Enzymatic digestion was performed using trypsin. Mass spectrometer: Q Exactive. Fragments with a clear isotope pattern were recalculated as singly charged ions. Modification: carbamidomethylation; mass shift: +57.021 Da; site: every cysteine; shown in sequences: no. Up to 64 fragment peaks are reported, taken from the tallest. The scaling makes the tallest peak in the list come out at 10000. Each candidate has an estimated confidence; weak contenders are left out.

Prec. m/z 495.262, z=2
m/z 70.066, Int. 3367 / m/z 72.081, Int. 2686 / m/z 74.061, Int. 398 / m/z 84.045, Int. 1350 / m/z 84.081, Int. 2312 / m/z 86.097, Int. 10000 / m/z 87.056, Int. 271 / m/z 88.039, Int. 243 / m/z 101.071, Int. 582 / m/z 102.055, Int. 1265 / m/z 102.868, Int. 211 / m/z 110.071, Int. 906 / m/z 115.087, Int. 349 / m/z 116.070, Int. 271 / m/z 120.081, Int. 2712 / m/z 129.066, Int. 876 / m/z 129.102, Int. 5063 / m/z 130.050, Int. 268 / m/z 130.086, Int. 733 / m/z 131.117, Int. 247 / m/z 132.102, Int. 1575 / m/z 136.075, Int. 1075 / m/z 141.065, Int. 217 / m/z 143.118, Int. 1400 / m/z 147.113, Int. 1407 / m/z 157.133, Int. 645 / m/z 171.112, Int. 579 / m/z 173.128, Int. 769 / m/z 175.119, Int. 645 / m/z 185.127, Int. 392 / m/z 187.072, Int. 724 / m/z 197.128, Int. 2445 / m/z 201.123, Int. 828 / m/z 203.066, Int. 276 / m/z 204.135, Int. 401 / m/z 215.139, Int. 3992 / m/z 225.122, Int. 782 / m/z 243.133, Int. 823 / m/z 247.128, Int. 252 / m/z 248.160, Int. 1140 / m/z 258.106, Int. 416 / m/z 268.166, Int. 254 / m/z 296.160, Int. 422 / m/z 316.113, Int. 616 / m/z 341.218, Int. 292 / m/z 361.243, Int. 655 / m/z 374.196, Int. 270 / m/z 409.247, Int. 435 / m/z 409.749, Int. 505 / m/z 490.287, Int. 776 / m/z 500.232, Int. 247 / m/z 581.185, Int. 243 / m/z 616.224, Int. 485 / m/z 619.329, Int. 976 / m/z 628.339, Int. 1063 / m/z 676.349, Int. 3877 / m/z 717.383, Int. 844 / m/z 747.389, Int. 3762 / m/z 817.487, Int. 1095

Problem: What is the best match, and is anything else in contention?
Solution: ELAGEELTK, confident

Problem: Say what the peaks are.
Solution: 147.11 (y1 +K) | 248.16 (y2 +T) | 361.24 (y3 +L) | 490.29 (y4 +E) | 619.33 (y5 +E) | 676.35 (y6 +G) | 747.39 (y7 +A) | 374.20 (y7++) | 243.13 (b2 +EL) | 500.23 (b5 +AGE) | 129.10 (y1-H2O) | 130.09 (y1-NH3) | 225.12 (b2-H2O) | 296.16 (b3-H2O) | 102.06 (a1) | 215.14 (a2) | 101.07 (internal-AG-CO) | 129.07 (internal-AG) | 157.13 (internal-LA-CO) | 185.13 (internal-LA) | 187.07 (internal-GE) | 258.11 (internal-AGE) | 316.11 (internal-GEE) | 74.06 (Imm-T) | 84.05 (Imm-E-H2O) | 84.08 (Imm-K-NH3) | 86.10 (Imm-L/I)